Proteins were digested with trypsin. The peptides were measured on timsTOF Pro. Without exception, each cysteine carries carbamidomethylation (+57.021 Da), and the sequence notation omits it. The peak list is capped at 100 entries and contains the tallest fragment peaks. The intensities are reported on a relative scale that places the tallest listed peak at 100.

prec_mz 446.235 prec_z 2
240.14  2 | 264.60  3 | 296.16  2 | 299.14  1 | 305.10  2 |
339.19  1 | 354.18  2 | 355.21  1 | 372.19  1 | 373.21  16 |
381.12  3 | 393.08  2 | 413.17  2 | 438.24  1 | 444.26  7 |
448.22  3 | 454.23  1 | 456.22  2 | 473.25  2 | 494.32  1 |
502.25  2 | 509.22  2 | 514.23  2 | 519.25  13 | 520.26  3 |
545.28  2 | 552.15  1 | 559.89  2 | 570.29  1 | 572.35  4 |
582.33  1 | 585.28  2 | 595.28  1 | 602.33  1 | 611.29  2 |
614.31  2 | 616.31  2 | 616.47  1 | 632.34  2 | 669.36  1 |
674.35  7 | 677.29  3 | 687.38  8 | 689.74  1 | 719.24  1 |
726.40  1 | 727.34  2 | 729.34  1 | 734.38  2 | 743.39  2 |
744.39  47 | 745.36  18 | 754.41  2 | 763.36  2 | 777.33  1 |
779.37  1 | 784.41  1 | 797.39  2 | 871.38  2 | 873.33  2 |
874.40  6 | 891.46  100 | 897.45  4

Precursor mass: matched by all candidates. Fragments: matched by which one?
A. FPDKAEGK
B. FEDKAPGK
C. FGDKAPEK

Option C.

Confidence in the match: near certain, 99%
Explained peaks: 373.21 -> y3 | 572.35 -> y5 | 687.38 -> y6 | 744.39 -> y7 | 448.22 -> b4 | 519.25 -> b5 | 616.31 -> b6 | 745.36 -> b7 | 669.36 -> y6-H2O | 727.34 -> b7-H2O | 891.46 -> precursor | 372.19 -> int. GDKA